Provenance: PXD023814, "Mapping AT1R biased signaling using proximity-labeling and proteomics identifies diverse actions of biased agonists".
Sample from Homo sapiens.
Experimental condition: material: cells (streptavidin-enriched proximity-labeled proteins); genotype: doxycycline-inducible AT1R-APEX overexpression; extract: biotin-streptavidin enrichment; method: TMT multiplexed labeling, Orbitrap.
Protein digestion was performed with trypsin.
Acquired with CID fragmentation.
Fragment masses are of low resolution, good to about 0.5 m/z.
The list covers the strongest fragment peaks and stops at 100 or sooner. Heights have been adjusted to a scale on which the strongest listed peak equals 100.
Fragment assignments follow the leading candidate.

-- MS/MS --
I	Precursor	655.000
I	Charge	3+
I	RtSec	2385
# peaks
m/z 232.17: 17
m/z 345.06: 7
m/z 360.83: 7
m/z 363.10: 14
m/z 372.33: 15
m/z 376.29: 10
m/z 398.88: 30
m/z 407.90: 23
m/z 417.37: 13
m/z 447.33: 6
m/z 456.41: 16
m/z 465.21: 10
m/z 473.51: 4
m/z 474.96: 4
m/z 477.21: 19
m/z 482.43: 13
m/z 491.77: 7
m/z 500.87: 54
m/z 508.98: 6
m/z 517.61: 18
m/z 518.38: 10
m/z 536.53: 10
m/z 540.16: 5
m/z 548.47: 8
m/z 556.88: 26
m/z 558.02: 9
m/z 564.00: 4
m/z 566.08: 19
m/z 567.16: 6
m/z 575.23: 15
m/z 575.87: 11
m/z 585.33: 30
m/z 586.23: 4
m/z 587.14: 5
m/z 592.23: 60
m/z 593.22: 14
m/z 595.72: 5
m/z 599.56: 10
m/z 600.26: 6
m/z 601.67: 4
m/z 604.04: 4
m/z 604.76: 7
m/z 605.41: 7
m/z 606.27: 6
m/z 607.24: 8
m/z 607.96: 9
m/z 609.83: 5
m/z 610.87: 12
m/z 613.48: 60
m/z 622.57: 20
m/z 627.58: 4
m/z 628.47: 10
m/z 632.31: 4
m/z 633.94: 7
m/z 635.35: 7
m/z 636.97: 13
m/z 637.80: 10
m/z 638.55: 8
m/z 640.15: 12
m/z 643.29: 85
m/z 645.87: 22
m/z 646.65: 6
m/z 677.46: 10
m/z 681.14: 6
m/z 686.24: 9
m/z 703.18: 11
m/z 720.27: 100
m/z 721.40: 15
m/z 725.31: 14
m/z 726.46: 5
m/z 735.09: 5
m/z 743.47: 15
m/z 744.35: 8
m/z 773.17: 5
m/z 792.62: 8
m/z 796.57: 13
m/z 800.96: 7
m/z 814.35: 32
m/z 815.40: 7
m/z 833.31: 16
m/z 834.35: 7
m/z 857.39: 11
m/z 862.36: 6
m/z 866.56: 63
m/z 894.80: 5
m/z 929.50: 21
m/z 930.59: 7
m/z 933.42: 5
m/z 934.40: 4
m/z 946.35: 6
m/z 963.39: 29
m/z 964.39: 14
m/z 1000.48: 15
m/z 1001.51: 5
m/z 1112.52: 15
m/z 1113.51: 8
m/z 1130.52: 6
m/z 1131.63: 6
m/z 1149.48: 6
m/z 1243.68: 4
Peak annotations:
232.17,y(2)
963.39,y(8)
482.43,y(8)^2
517.61,y(9)^2
1149.48,y(10)
575.23,y(10)^2
610.87,y(11)^2
456.41,b(2)
585.33,b(3)
743.47,b(5)
814.35,b(6)
929.50,b(7)
1000.48,b(8)
500.87,b(8)^2
866.56,b(14)^2
946.35,y(8)-NH3
491.77,b(8)-H2O^2
857.39,b(14)-H2O^2
586.23,b(3)+i
744.35,b(5)+i
815.40,b(6)+i
930.59,b(7)+i
964.39,y(8)+i
1001.51,b(8)+i
Sequences that fit:
1. (tmt)-LLEASADANIQDNM(ox)GR (near certain, 98%)
Mods: a TMT 6/10/11-plex tag on the N-terminus and oxidation on M14
Calculated mass: 1961.9679 Da
Explained intensity: 30%
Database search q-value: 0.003
Species: Homo sapiens
Precursor neutral mass: 1961.978 Da